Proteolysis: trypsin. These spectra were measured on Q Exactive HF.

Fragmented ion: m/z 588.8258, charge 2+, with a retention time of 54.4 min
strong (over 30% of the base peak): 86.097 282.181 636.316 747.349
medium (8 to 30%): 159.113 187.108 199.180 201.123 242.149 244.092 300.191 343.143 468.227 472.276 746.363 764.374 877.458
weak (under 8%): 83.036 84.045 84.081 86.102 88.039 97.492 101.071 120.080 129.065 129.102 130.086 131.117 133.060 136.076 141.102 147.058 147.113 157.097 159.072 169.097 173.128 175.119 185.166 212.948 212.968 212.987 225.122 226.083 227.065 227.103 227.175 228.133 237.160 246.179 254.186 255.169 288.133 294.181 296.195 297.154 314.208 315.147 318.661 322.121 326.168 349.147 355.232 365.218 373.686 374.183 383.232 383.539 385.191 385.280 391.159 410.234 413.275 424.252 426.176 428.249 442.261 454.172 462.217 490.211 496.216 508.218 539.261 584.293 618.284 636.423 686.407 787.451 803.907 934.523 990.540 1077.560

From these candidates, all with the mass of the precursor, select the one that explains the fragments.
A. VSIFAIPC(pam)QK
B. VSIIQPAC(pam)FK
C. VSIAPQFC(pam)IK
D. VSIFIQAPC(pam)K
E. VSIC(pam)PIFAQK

B = VSIIQPAC(pam)FK. Count the b and y ions that match: 6 for A, 12 for B, 6 for C, 6 for D and 6 for E.

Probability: 99%
Peaks accounted for: [(147.113, "y1"), (294.181, "y2"), (468.227, "y3"), (539.261, "y4"), (636.316, "y5"), (318.661, "y5^2+"), (764.374, "y6"), (877.458, "y7"), (990.540, "y8"), (187.108, "b2"), (300.191, "b3"), (413.275, "b4"), (129.102, "y1-H2O"), (130.086, "y1-NH3"), (747.349, "y6-NH3"), (169.097, "b2-H2O"), (282.181, "b3-H2O"), (159.113, "a2"), (385.280, "a4"), (173.128, "internal-SI-CO"), (199.180, "internal-II-CO"), (201.123, "internal-SI"), (227.175, "internal-II"), (242.149, "internal-IQ"), (296.195, "internal-SII-H2O"), (297.154, "internal-QPA"), (314.208, "internal-SII"), (322.121, "internal-C(pam)F"), (343.143, "internal-PAC(pam)"), (355.232, "internal-IIQ"), (490.211, "internal-PAC(pam)F"), (84.045, "Imm-Q-NH3"), (84.081, "Imm-K-NH3"), (86.097, "Imm-L/I"), (101.071, "Imm-Q"), (120.080, "Imm-F")]
Looks chimeric with: DQFTTLPEVK [z=2] - b2 244.092, y2 246.179, b3 391.159, y4 472.276, y6 686.407, y7 787.451, y8 934.523